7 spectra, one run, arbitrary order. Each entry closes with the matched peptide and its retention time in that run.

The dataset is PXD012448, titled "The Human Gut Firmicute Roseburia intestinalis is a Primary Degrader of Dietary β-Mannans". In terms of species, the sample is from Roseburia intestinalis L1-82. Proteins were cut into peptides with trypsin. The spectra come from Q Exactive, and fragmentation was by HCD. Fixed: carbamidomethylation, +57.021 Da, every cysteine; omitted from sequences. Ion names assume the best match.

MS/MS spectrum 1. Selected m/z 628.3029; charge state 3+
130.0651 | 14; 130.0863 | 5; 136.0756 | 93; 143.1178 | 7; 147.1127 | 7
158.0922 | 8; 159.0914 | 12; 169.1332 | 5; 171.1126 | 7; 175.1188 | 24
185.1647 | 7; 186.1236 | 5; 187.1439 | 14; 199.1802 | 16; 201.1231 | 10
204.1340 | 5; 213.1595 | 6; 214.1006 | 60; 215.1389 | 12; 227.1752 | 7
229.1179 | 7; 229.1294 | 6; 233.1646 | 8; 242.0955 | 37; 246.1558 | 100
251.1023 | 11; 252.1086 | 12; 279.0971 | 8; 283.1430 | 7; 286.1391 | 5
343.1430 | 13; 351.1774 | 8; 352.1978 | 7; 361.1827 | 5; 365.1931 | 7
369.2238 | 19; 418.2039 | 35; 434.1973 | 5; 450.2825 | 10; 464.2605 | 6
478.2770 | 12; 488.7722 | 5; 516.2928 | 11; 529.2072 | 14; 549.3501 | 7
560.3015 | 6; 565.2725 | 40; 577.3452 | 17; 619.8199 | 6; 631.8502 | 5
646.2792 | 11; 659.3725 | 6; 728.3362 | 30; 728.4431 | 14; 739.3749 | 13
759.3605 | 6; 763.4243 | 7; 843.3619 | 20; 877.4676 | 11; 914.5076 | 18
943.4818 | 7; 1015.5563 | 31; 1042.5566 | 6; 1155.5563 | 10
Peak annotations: 246.16 [y2] | 136.08 [Y immonium] | 565.27 [y5] | 418.20 [y4] | 728.34 [y6] | 175.12 [y1] | 843.36 [y7] | 577.35 [b5] | 199.18 [a2] | 252.11 [int(NH)] | 159.09 [W immonium] | 478.28 [b4] | 877.47 [b7] | 251.10 [int(YD-CO)] | 1155.56 [b9] | 450.28 [a4] | 279.10 [int(YD)] | 351.18 [int(NHV)] | 158.09 [y1-NH3] | 365.19 [int(LNH)] | 549.35 [a5] | 227.18 [b2] | 283.14 [y5(2+)] | 763.42 [b6] | 229.13 [y2-NH3] | 464.26 [int(LNHV)] | 361.18 [y3]
Top candidate: ILNHVWNYDYFGDAR 0.99
Probably mixed in: TIVALLPDSGDR/2 at m/z 628.85, with 215.14 [b2] | 434.20 [y4] | 646.28 [y6] | 759.36 [y7] | 943.48 [y9] | 1042.56 [y10]
RT: 36.8 min

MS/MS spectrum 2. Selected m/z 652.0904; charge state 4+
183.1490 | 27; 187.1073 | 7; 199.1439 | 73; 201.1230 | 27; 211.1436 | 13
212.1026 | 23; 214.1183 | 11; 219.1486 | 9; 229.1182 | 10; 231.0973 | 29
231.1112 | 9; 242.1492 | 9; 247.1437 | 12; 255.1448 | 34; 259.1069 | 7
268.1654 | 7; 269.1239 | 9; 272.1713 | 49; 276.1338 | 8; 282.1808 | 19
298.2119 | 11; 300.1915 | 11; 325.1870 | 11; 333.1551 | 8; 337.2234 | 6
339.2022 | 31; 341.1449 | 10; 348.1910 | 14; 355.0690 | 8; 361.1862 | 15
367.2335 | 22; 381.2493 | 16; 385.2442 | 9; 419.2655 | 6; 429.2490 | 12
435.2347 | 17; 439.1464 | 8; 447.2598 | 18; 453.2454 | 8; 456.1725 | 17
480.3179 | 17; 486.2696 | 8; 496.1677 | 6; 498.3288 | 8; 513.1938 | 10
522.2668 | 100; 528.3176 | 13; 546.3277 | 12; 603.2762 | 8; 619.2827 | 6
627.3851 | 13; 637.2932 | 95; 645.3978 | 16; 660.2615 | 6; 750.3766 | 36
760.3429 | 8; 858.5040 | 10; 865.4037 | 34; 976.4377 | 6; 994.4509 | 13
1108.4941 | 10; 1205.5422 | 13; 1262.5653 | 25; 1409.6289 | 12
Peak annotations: 522.27 [y4] | 637.29 [y5] | 199.14 [b2] | 272.17 [y2] | 750.38 [y6] | 865.40 [y7] | 255.14 [y2-NH3] | 339.20 [int(PIQ)] | 183.15 [int(PI-CO)] | 201.12 [int(SI)] | 1262.57 [y11] | 212.10 [int(NP)] | 367.23 [b4-H2O] | 282.18 [int(VSI-H2O)] | 447.26 [int(VSIF)] | 435.23 [y3] | 456.17 [int(PNED)] | 480.32 [b5-H2O] | 645.40 [b6] | 361.19 [int(FVN)] | 348.19 [int(SIF)] | 994.45 [y8] | 1205.54 [y10] | 211.14 [int(PI)] | 627.39 [b6-H2O] | 1409.63 [y12] | 247.14 [int(FV)] | 325.19 [int(NPI)] | 214.12 [int(VN)] | 298.21 [b3] | 300.19 [int(VSI)] | 229.12 [int(DL)] | 341.14 [int(PNE)] | 1108.49 [y9] | 858.50 [b8] | 269.12 [int(GPN)] | 242.15 [int(IQ)] | 385.24 [b4] | 219.15 [int(FV-CO)] | 603.28 [y10(2+)] | 333.16 [int(QFG)] | 760.34 [y13-H2O(2+)] | 276.13 [int(QF)] | 498.33 [b5] | 453.25 [int(NPIQ)] | 486.27 [int(PIQF)] | 187.11 [int(VS)] | 619.28 [y5-H2O] | 976.44 [y8-H2O]
Top candidate: VVVSIFVNPIQFGPNEDLDSYPR 0.99
RT: 62.7 min

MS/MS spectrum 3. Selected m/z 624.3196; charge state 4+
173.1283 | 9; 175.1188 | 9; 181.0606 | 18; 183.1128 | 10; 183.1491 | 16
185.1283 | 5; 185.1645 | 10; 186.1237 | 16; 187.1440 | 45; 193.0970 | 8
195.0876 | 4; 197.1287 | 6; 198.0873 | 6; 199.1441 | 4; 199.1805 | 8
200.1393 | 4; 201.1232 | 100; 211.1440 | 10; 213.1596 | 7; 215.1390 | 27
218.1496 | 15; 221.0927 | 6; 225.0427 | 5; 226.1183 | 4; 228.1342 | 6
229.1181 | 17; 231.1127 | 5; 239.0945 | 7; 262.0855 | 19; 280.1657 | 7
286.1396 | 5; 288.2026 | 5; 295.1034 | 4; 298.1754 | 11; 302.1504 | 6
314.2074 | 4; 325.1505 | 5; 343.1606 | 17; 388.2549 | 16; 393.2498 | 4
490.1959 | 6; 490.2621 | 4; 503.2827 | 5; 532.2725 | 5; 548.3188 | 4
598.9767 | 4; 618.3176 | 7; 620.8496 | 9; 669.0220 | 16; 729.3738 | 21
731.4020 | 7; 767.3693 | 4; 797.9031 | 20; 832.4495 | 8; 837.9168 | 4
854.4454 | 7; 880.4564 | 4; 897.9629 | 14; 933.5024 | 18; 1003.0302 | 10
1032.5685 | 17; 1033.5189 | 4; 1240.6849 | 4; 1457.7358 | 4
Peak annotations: 201.12 [a2] | 729.37 [y13(2+)] | 797.90 [y14(2+)] | 262.09 [int(NM(ox))] | 229.12 [b2] | 343.16 [b3] | 388.25 [y4] | 669.02 [y18(3+)] | 183.15 [int(PL-CO)] | 218.15 [y2] | 897.96 [y16(2+)] | 298.18 [int(PLS)] | 1003.03 [y18(2+)] | 211.14 [int(PL)] | 620.85 [y11(2+)] | 854.45 [y15(2+)] | 280.17 [int(PLS-H2O)] | 228.13 [int(LN)] | 490.20 [b4] | 286.14 [int(DGL)] | 532.27 [y14(3+)] | 325.15 [b3-H2O] | 185.13 [int(LA)] | 503.28 [y5] | 200.14 [y2-H2O] | 598.98 [y16(3+)] | 314.21 [y3-NH3] | 548.32 [int(PLSIH)] | 1240.68 [y11] | 1457.74 [y13] | 195.09 [int(HG)]
Top candidate: DLNM(ox)PLSIHGCPIIREEDGLAK 0.99
RT: 33.3 min

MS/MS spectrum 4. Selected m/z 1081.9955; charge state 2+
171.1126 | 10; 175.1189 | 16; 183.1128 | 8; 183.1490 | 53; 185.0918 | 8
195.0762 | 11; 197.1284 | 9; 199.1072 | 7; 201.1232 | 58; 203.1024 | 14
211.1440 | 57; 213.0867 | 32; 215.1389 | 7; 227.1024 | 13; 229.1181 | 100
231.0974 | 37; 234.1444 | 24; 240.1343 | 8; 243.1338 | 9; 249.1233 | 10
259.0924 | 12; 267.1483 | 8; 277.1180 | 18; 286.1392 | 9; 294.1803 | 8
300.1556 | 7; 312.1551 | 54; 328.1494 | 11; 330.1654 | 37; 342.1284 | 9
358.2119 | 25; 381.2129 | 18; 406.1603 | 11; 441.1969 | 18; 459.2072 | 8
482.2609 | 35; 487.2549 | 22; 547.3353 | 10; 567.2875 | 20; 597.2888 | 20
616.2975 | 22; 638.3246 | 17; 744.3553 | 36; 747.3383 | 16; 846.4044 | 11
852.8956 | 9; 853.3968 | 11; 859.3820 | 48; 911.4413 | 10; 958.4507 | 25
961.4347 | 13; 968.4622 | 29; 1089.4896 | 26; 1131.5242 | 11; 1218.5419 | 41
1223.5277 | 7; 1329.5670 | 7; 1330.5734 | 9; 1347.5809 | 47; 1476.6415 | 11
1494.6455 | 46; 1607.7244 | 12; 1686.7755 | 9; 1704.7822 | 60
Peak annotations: 229.12 [b2] | 1704.78 [y14] | 201.12 [a2] | 211.14 [int(PL)] | 312.16 [b3-H2O] | 183.15 [int(PL-CO)] | 859.38 [y7] | 1347.58 [y11] | 1494.65 [y12] | 1218.54 [y10] | 330.17 [b3] | 231.10 [int(ET)] | 744.36 [y6] | 482.26 [y4] | 213.09 [int(ET-H2O)] | 1089.49 [y9] | 358.21 [int(PLF)] | 958.45 [y8] | 234.14 [y2] | 616.30 [int(PLFEE)] | 487.25 [int(EPLF)] | 597.29 [y5] | 441.20 [b4-H2O] | 381.21 [y3] | 277.12 [int(FE)] | 747.34 [int(PLFEEM)] | 203.10 [int(ET-CO)] | 227.10 [int(EP)] | 1607.72 [y13] | 259.09 [int(EE)] | 328.15 [int(TEP)] | 853.40 [y14(2+) iso1] | 406.16 [int(FEE)] | 1476.64 [y12-H2O] | 249.12 [int(TF)] | 1330.57 [y11-H2O iso1] | 852.90 [y14(2+)] | 1686.78 [y14-H2O] | 459.21 [b4] | 1329.57 [y11-H2O] | 199.11 [int(EP-CO)]
Top candidate: VETEPLFEEMVDFDTFSK 0.99
RT: 63.5 min

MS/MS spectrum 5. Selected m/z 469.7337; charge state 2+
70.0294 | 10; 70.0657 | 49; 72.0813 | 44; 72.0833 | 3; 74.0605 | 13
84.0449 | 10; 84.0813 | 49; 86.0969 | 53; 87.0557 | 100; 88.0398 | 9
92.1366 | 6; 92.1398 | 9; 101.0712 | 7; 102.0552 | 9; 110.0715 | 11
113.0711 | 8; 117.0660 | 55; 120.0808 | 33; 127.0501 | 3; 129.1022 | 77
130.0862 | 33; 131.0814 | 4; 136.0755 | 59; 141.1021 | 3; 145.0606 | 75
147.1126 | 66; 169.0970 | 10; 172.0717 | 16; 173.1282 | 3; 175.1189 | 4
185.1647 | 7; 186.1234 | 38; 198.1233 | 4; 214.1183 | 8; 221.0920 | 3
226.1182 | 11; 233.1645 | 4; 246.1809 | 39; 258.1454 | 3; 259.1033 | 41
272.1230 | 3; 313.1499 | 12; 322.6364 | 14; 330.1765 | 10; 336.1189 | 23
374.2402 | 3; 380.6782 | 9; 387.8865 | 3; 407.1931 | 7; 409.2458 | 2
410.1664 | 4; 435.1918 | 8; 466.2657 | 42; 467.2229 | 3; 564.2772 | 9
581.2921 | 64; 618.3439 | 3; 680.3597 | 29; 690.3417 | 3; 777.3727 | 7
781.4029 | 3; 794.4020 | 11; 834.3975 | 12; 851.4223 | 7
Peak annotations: 87.06 [N immonium] | 129.10 [y1-H2O] | 145.06 [b2] | 147.11 [y1] | 581.29 [y5] | 136.08 [Y immonium] | 117.07 [a2] | 84.08 [K-NH3 immonium] | 72.08 [V immonium] | 466.27 [y4] | 259.10 [b3] | 246.18 [y2] | 186.12 [int(NV-CO)] | 130.09 [y1-NH3] | 680.36 [y6] | 336.12 [int(DGY)] | 172.07 [int(GN)] | 834.40 [y8-NH3] | 794.40 [y7] | 88.04 [D immonium] | 214.12 [int(NV)] | 851.42 [y8] | 777.37 [y7-NH3] | 221.09 [int(GY)] | 127.05 [b2-H2O] | 272.12 [int(VDG)] | 409.25 [y3]
Top candidate: SGNVDGYVK 0.99
RT: 14.1 min

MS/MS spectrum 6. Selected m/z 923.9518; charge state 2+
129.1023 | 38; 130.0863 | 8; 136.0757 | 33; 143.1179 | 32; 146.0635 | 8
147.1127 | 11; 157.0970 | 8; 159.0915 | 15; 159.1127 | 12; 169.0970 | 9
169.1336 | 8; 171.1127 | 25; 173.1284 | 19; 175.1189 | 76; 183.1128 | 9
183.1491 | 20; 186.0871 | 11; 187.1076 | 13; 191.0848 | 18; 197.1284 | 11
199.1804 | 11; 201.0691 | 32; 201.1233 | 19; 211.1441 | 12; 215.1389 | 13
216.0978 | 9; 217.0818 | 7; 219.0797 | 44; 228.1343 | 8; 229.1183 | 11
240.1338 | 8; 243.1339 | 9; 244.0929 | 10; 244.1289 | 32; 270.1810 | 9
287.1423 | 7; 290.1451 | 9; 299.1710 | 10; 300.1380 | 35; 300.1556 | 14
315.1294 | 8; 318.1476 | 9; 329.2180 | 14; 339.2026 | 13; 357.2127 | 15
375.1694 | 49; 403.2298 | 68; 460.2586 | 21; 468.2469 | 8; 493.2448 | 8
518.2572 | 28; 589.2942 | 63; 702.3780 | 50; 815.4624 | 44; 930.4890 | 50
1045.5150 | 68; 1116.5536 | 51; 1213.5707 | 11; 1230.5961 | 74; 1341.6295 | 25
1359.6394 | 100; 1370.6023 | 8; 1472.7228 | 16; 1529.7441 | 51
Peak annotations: 1359.64 [y12] | 175.12 [y1] | 1230.60 [y11] | 403.23 [y3] | 1045.52 [y9] | 589.29 [y5] | 1529.74 [y14] | 1116.55 [y10] | 702.38 [y6] | 930.49 [y8] | 375.17 [b4] | 815.46 [y7] | 219.08 [b2] | 129.10 [int(VG-CO)] | 300.14 [b3-H2O] | 201.07 [b2-H2O] | 244.13 [int(SVG)] | 143.12 [int(GI-CO)] | 518.26 [y4] | 171.11 [int(GI)] | 1341.63 [y12-H2O] | 201.12 [int(DI-CO)] | 191.08 [a2] | 1472.72 [y13] | 357.21 [int(SVGI)] | 300.16 [int(GIE)] | 187.11 [int(SV)] | 215.14 [int(IE-CO)] | 159.11 [int(SV-CO)] | 1213.57 [y11-NH3] | 186.09 [int(NA)] | 229.12 [int(DI)] | 244.09 [int(EN)] | 243.13 [int(IE)] | 169.10 [int(SV-H2O)] | 290.15 [y2] | 270.18 [int(VGI)] | 216.10 [int(EN-CO)] | 318.15 [b3] | 157.10 [int(VG)] | 315.13 [int(ENA)]
Top candidate: MSVGIENADDIIADLDR 0.99
RT: 54.6 min

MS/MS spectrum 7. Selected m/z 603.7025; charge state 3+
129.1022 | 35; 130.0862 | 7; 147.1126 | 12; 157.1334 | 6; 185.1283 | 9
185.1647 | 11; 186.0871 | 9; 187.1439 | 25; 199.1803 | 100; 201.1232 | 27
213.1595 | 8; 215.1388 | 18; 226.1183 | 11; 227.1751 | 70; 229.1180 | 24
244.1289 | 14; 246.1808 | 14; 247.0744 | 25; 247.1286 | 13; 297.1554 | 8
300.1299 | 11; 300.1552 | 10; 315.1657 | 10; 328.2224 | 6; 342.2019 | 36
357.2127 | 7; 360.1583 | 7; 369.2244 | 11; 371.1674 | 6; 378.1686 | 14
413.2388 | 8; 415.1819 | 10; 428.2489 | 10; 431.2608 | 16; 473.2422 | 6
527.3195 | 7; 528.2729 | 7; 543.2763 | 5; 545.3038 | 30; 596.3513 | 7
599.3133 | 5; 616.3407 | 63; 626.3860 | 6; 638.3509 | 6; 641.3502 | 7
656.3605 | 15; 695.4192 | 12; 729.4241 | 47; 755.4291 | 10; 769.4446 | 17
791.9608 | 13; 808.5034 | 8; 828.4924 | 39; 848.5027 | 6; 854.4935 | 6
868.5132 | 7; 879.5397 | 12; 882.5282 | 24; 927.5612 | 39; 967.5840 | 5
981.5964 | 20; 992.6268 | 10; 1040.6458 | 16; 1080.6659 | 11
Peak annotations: 199.18 [a2] | 227.18 [b2] | 616.34 [y6] | 729.42 [y7] | 927.56 [y9] | 828.49 [y8] | 342.20 [b3] | 129.10 [y1-H2O] | 545.30 [y5] | 201.12 [int(LD-CO)] | 882.53 [b8] | 229.12 [int(LD)] | 981.60 [b9] | 769.44 [b7] | 1040.65 [y10] | 431.26 [y4] | 244.13 [int(DK)] | 246.18 [y2] | 791.96 [y15(2+)] | 147.11 [y1] | 185.16 [int(IV-CO)] | 1080.67 [b10] | 300.13 [int(NGQ)] | 428.25 [int(IADK)] | 415.18 [int(DIAD)] | 315.17 [int(ADK)] | 300.16 [int(DIA)] | 185.13 [int(IA)] | 186.09 [int(AN)] | 413.24 [int(LDIA)] | 213.16 [int(IV)] | 528.27 [y5-NH3] | 641.35 [b6] | 357.21 [y3-NH3] | 130.09 [y1-NH3] | 848.50 [y16(2+)] | 371.17 [int(ANGQ)] | 157.13 [int(IA-CO)] | 599.31 [y6-NH3]
Top candidate: ILDIADKIVVIANGQVK 0.99
RT: 45.6 min